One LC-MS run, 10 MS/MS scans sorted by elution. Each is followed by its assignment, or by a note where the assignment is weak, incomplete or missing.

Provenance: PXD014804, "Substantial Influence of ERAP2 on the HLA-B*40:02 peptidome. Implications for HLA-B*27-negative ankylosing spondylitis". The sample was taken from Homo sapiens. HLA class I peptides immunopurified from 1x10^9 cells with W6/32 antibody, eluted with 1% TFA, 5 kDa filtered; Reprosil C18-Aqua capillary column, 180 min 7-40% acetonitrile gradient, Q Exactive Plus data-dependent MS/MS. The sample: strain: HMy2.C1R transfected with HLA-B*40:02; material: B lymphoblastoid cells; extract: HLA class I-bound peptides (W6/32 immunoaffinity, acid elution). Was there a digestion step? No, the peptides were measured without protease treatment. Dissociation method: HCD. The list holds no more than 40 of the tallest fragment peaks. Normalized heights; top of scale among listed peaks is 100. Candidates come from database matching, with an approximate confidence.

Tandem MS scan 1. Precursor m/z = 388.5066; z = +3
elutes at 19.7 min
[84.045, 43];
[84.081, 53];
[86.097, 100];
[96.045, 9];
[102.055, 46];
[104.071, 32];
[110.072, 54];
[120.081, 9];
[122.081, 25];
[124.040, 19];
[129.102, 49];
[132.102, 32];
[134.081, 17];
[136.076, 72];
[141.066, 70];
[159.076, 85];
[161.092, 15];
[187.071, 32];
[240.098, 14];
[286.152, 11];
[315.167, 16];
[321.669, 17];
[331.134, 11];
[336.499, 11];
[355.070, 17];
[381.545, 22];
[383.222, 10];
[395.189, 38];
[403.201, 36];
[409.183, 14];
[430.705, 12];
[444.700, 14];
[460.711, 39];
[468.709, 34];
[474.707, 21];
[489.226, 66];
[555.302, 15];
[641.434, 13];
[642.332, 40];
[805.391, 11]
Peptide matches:
1. GEGDYSTRHAA [0.99]
Elemental formula: C47H70N16O19 | Mass error: -2.0 ppm | Matched intensity: 46%
Peak labels:
m/z 84.045: Imm-E-H2O
m/z 102.055: Imm-E
m/z 110.072: Imm-H
m/z 136.076: Imm-Y
m/z 159.076: a2
m/z 161.092: y2
m/z 187.071: b2
m/z 321.669: y6 2+
m/z 403.201: y7 2+
m/z 460.711: y8 2+
m/z 489.226: y9 2+
m/z 555.302: y5
m/z 642.332: y6
m/z 805.391: y7

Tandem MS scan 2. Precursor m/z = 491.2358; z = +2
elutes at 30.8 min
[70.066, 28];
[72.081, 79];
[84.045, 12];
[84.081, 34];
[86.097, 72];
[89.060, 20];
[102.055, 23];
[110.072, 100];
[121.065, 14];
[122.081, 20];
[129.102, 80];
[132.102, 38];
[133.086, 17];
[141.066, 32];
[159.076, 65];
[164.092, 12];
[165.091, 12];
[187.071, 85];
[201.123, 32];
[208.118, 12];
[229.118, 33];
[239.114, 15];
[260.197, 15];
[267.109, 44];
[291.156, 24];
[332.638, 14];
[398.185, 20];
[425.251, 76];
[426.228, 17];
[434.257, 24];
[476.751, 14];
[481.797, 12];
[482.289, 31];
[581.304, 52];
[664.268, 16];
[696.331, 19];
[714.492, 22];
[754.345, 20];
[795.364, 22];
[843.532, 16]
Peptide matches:
1. GEVDPTQVH [0.55]
Peak labels:
m/z 70.066: Imm-P
m/z 72.081: Imm-V
m/z 84.045: Imm-E-H2O
m/z 102.055: Imm-E
m/z 110.072: Imm-H
m/z 159.076: a2
m/z 187.071: b2
m/z 291.156: y5 2+
m/z 581.304: y5
m/z 696.331: y6

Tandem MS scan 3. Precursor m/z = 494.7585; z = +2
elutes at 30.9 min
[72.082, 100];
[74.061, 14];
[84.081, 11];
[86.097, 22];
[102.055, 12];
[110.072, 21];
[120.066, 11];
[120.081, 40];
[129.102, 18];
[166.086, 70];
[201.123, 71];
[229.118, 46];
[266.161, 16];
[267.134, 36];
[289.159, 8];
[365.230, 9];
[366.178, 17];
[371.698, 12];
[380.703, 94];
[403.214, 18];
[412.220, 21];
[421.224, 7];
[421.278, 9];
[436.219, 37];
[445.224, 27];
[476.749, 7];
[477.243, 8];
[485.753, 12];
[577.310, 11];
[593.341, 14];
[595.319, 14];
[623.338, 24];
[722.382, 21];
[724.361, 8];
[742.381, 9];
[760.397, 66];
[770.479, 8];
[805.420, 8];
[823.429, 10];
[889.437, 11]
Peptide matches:
1. VEHKVETF [0.99]
Elemental formula: C45H69N11O14 | Mass error: -0.1 ppm | Matched intensity: 87%
Peak labels:
m/z 72.082: Imm-V
m/z 74.061: Imm-T
m/z 84.081: Imm-K-NH3
m/z 102.055: Imm-E
m/z 110.072: Imm-H
m/z 120.081: Imm-F
m/z 166.086: y1
m/z 201.123: a2
m/z 229.118: b2
m/z 266.161: int HK
m/z 267.134: y2
m/z 365.230: int HKV
m/z 366.178: b3
m/z 371.698: y6-H2O 2+
m/z 380.703: y6 2+
m/z 403.214: b7-H2O 2+
m/z 412.220: b7 2+
m/z 436.219: y7-H2O 2+
m/z 445.224: y7 2+
m/z 477.243: b4-NH3
m/z 485.753: precursor-H2O 2+
m/z 593.341: b5
m/z 623.338: y5
m/z 722.382: b6
m/z 742.381: y6-H2O
m/z 760.397: y6
m/z 805.420: b7-H2O
m/z 823.429: b7
m/z 889.437: y7

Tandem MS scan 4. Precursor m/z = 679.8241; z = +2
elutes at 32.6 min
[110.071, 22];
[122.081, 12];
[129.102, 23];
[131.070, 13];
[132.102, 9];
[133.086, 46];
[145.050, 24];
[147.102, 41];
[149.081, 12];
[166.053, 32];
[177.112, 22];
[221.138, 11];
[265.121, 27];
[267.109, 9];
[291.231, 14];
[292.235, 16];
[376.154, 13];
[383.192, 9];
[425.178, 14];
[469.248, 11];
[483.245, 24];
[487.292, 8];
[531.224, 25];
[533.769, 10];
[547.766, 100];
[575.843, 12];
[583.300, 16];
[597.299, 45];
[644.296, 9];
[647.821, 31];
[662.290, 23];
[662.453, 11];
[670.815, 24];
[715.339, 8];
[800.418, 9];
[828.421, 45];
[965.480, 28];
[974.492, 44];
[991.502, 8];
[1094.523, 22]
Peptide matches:
1. AEADRTAIHEVM(ox) [0.98]
Elemental formula: C55H91N17O21S | Mass error: +3.0 ppm | Matched intensity: 52%
Peak labels:
m/z 110.071: Imm-H
m/z 166.053: y1
m/z 265.121: y2
m/z 267.109: int HE
m/z 376.154: y3-H2O
m/z 483.245: b9 2+
m/z 531.224: y4
m/z 547.766: b10 2+
m/z 597.299: b11 2+
m/z 644.296: b6
m/z 647.821: precursor-CH4SO 2+
m/z 670.815: precursor-H2O 2+
m/z 715.339: b7
m/z 828.421: b8
m/z 965.480: b9
m/z 1094.523: b10

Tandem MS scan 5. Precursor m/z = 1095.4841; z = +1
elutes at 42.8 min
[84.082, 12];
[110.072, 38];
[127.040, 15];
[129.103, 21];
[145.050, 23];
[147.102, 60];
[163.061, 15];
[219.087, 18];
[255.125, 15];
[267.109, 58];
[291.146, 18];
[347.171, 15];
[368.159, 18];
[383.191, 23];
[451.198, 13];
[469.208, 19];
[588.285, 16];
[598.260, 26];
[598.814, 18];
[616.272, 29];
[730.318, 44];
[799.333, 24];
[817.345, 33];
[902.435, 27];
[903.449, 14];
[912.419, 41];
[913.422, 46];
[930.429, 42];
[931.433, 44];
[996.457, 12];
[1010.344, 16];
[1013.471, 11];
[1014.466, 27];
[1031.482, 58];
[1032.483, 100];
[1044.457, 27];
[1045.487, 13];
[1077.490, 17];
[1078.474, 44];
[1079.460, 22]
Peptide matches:
1. HETTFNSIM(ox) [0.90]
Elemental formula: C46H70N12O17S | Mass error: +6.0 ppm | Matched intensity: 49%
Peak labels:
m/z 110.072: Imm-H
m/z 267.109: b2
m/z 368.159: b3
m/z 451.198: b4-H2O
m/z 469.208: b4
m/z 598.260: b5-H2O
m/z 616.272: b5
m/z 730.318: b6
m/z 799.333: b7-H2O
m/z 817.345: b7
m/z 902.435: a8
m/z 912.419: b8-H2O
m/z 913.422: b8-H2O isotope
m/z 930.429: b8
m/z 931.433: b8 isotope
m/z 1031.482: precursor-CH4SO

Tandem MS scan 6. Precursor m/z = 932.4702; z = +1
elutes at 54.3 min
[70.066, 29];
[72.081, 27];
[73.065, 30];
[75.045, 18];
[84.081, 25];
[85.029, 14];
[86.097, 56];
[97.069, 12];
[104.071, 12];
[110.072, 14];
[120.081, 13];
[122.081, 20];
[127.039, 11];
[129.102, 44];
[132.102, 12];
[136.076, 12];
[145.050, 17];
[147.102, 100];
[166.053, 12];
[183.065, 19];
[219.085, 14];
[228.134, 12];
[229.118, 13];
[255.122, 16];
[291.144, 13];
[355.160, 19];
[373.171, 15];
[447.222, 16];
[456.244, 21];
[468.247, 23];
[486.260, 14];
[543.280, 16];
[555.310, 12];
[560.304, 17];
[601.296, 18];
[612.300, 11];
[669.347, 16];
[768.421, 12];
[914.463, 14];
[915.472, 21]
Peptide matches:
1. AEATLGSGNL [0.90]
Elemental formula: C38H65N11O16 | Mass error: +2.0 ppm | Matched intensity: 25%
Peak labels:
m/z 86.097: Imm-L/I
m/z 132.102: y1
m/z 228.134: y2-H2O
m/z 373.171: b4
m/z 447.222: y5
m/z 468.247: b5-H2O
m/z 486.260: b5
m/z 543.280: b6
m/z 560.304: y6
m/z 612.300: b7-H2O
m/z 914.463: precursor-H2O

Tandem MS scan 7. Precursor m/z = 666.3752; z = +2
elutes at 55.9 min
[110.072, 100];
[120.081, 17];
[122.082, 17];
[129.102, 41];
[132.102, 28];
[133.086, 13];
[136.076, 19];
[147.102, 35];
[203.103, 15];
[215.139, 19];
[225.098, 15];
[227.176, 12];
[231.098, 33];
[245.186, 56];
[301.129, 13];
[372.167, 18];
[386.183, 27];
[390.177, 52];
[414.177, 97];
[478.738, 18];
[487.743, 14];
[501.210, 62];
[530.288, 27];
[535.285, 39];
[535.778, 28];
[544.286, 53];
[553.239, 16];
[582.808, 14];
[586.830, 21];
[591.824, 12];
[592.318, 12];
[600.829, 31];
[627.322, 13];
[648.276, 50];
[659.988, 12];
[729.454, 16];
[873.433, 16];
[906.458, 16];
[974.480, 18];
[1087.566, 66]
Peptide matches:
1. KEKTEQETLLL [0.90]
Elemental formula: C58H102N14O21 | Mass error: +1.1 ppm | Matched intensity: 34%
Peak labels:
m/z 132.102: y1
m/z 227.176: y2-H2O
m/z 245.186: y2
m/z 478.738: b8-H2O 2+
m/z 487.743: b8 2+
m/z 535.285: b9-H2O 2+
m/z 535.778: b9-NH3 2+
m/z 544.286: b9 2+
m/z 591.824: b10-H2O 2+
m/z 592.318: b10-NH3 2+
m/z 600.829: b10 2+
m/z 873.433: b7
m/z 974.480: b8
m/z 1087.566: b9

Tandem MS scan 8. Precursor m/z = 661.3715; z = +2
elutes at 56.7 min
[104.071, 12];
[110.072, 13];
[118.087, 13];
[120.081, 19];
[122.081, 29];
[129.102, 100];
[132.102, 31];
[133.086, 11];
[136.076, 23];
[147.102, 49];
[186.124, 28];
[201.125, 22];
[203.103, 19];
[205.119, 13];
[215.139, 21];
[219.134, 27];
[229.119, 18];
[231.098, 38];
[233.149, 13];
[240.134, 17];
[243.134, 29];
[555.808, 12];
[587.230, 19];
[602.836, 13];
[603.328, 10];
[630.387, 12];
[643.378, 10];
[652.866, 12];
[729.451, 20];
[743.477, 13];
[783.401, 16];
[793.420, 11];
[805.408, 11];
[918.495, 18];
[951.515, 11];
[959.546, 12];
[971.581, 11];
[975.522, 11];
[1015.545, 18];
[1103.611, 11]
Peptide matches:
1. KEIAEAYLGKTV [0.99]
Elemental formula: C60H100N14O19 | Mass error: -0.4 ppm | Matched intensity: 24%
Peak labels:
m/z 118.087: y1
m/z 136.076: Imm-Y
m/z 201.125: y2-H2O
m/z 219.134: y2
m/z 240.134: b2-H2O
m/z 602.836: b11 2+
m/z 652.866: precursor-NH3 2+
m/z 805.408: b7
m/z 918.495: b8
m/z 951.515: y9
m/z 975.522: b9
m/z 1103.611: b10

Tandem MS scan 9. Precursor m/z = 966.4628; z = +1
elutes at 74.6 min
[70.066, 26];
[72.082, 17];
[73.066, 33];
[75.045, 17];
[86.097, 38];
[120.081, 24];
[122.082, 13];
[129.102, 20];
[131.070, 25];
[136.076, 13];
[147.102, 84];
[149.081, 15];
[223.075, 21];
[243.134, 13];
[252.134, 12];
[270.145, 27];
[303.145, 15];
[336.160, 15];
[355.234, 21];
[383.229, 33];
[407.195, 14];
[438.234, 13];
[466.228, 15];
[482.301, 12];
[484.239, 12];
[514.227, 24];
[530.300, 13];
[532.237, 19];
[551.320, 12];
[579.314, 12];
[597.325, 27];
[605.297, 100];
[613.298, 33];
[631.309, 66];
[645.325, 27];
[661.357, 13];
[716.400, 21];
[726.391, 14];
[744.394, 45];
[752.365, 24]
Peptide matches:
1. VDFPTAIGM(ox) [0.99]
Elemental formula: C43H67N9O14S | Mass error: +2.8 ppm | Matched intensity: 52%
Peak labels:
m/z 70.066: Imm-P
m/z 72.082: Imm-V
m/z 86.097: Imm-L/I
m/z 120.081: Imm-F
m/z 223.075: y2
m/z 252.134: int PTA-H2O
m/z 270.145: int PTA
m/z 336.160: y3
m/z 383.229: int PTAI
m/z 407.195: y4
m/z 605.297: y6
m/z 613.298: b6-H2O
m/z 631.309: b6
m/z 716.400: a7
m/z 744.394: b7
m/z 752.365: y7

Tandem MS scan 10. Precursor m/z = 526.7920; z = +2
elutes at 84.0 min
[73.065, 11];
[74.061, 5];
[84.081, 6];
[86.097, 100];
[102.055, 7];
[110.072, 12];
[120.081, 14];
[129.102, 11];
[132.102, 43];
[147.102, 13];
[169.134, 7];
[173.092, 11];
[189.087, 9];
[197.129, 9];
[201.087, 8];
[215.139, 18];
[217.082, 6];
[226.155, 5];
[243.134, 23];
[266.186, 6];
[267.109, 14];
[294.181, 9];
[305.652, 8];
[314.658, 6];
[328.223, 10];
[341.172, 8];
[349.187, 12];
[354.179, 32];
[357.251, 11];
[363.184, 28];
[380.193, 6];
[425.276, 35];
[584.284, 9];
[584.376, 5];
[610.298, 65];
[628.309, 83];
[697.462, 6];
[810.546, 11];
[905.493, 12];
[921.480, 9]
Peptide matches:
1. HELFTPPVI [0.85]
Elemental formula: C51H77N11O13 | Mass error: -0.7 ppm | Matched intensity: 77%
Peak labels:
m/z 74.061: Imm-T
m/z 86.097: Imm-L/I
m/z 102.055: Imm-E
m/z 110.072: Imm-H
m/z 120.081: Imm-F
m/z 132.102: y1
m/z 169.134: int PV-CO
m/z 197.129: int PV
m/z 215.139: int EL-CO
m/z 243.134: int EL
m/z 267.109: b2
m/z 294.181: int PPV
m/z 305.652: b5-H2O 2+
m/z 314.658: b5 2+
m/z 328.223: y3
m/z 354.179: b6-H2O 2+
m/z 363.184: b6 2+
m/z 380.193: b3
m/z 425.276: y4
m/z 610.298: b5-H2O
m/z 628.309: b5
m/z 921.480: b8